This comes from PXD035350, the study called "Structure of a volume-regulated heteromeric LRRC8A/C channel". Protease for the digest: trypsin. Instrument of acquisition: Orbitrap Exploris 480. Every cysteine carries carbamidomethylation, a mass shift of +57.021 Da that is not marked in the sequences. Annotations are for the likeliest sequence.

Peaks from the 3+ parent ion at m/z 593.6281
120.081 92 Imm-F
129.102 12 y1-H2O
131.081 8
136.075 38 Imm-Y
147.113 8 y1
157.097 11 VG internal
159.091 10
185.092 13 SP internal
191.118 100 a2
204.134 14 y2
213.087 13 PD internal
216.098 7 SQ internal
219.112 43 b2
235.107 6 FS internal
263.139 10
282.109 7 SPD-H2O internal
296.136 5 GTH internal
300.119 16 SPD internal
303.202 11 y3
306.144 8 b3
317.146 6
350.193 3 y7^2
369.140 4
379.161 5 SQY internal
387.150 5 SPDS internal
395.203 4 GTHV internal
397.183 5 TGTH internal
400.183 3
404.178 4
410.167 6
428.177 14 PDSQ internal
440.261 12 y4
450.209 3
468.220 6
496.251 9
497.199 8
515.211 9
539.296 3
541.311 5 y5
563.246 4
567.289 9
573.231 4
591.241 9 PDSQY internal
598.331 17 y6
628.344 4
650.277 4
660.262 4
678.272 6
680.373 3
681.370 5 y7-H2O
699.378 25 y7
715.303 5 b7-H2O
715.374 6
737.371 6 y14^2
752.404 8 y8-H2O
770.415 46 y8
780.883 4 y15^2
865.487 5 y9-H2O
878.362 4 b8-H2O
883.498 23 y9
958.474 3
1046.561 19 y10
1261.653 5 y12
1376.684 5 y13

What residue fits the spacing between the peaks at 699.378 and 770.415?
The gap comes to 71.037. The residue that fits is alanine (A), residue mass 71.037.

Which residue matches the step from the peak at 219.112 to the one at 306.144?
The gap is 87.032, which matches serine (S), residue mass 87.032.

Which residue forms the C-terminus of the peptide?
It is lysine (K).

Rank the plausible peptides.
AFSPDSQYLATGTHVGK - almost certain

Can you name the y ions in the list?
y1, y2, y3, y4, y5, y6, y7, y8, y9, y10, y12, y13, y14 and y15.

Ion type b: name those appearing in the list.
b2 and b3.

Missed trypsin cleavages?
No missed sites.

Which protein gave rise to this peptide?
Superkiller complex protein 8 (SKIC8, Q9GZS3, Homo sapiens), residues 113 to 129.